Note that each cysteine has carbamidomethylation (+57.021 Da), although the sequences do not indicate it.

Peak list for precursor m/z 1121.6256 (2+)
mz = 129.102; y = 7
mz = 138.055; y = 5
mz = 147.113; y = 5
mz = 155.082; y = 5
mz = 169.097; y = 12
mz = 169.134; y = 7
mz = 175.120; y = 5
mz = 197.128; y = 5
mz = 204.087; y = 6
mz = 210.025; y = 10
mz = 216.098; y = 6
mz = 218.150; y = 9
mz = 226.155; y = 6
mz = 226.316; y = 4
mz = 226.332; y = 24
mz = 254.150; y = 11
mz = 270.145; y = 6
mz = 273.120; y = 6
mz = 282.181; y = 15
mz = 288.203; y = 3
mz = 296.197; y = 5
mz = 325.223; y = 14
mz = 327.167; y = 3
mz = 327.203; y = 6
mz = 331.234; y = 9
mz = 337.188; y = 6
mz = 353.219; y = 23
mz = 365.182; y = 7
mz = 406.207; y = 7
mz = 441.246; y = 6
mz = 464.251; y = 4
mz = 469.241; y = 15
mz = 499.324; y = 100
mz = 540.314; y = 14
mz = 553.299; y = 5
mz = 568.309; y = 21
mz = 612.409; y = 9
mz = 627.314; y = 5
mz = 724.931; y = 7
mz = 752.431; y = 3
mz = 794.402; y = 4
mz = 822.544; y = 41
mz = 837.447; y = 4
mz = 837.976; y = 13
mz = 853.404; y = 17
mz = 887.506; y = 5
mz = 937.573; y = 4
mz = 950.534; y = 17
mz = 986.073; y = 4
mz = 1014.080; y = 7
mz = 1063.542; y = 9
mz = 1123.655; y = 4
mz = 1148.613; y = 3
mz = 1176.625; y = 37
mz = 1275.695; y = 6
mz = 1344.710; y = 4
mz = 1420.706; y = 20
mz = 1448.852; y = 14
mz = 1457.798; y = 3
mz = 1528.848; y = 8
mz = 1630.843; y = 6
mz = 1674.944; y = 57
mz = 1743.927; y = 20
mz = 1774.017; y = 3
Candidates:
  SQGPVVPEPTKGQDPIIPALAK (very strong)
Mods: none; Elemental formula: C101H168N26O31; Calculated mass: 2241.2369 Da; Error: -0.1 ppm; Matched intensity: 69%; Bond coverage: 12 of 21; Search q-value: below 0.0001; From protein: Microtubule-associated protein 6 (Map6, Q63560); Residues: 842-863; Neutral mass: 2241.237 Da; Stretches of unproven order: S1-Q2, P4-V5, P7-E8, P9-Q13, P15-I16, P18-A19
Peak identities:
mz = 129.102; y = 7; annotation = y1-H2O
mz = 138.055; y = 5; annotation = none
mz = 147.113; y = 5; annotation = y1
mz = 155.082; y = 5; annotation = internal-GP
mz = 169.097; y = 12; annotation = internal-PA
mz = 169.134; y = 7; annotation = internal-PV-CO
mz = 175.120; y = 5; annotation = none
mz = 197.128; y = 5; annotation = internal-PV
mz = 204.087; y = 6; annotation = none
mz = 210.025; y = 10; annotation = none
mz = 216.098; y = 6; annotation = b2
mz = 218.150; y = 9; annotation = y2
mz = 226.155; y = 6; annotation = none
mz = 226.316; y = 4; annotation = none
mz = 226.332; y = 24; annotation = none
mz = 254.150; y = 11; annotation = internal-GPV
mz = 270.145; y = 6; annotation = none
mz = 273.120; y = 6; annotation = b3
mz = 282.181; y = 15; annotation = internal-IPA
mz = 288.203; y = 3; annotation = none
mz = 296.197; y = 5; annotation = internal-PVV
mz = 325.223; y = 14; annotation = none
mz = 327.167; y = 3; annotation = none
mz = 327.203; y = 6; annotation = internal-PTK
mz = 331.234; y = 9; annotation = y3
mz = 337.188; y = 6; annotation = none
mz = 353.219; y = 23; annotation = internal-GPVV
mz = 365.182; y = 7; annotation = none
mz = 406.207; y = 7; annotation = none
mz = 441.246; y = 6; annotation = a5
mz = 464.251; y = 4; annotation = none
mz = 469.241; y = 15; annotation = b5
mz = 499.324; y = 100; annotation = y5
mz = 540.314; y = 14; annotation = a6
mz = 553.299; y = 5; annotation = internal-PEPTK
mz = 568.309; y = 21; annotation = b6
mz = 612.409; y = 9; annotation = y6
mz = 627.314; y = 5; annotation = internal-PTKGQD
mz = 724.931; y = 7; annotation = y14(2+)
mz = 752.431; y = 3; annotation = none
mz = 794.402; y = 4; annotation = b8
mz = 822.544; y = 41; annotation = y8
mz = 837.447; y = 4; annotation = none
mz = 837.976; y = 13; annotation = y16(2+)
mz = 853.404; y = 17; annotation = none
mz = 887.506; y = 5; annotation = y17(2+)
mz = 937.573; y = 4; annotation = y9
mz = 950.534; y = 17; annotation = none
mz = 986.073; y = 4; annotation = none
mz = 1014.080; y = 7; annotation = y20(2+)
mz = 1063.542; y = 9; annotation = none
mz = 1123.655; y = 4; annotation = none
mz = 1148.613; y = 3; annotation = none
mz = 1176.625; y = 37; annotation = none
mz = 1275.695; y = 6; annotation = none
mz = 1344.710; y = 4; annotation = none
mz = 1420.706; y = 20; annotation = b14
mz = 1448.852; y = 14; annotation = y14
mz = 1457.798; y = 3; annotation = none
mz = 1528.848; y = 8; annotation = none
mz = 1630.843; y = 6; annotation = b16
mz = 1674.944; y = 57; annotation = y16
mz = 1743.927; y = 20; annotation = b17
mz = 1774.017; y = 3; annotation = y17

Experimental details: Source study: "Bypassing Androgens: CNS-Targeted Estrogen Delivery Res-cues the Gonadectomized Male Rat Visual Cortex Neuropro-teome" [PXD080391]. The analysed material came from Rattus norvegicus. The sample: strain: Brown Norway; material: visual cortex. The digestion used trypsin. Instrument: Orbitrap Exploris 480.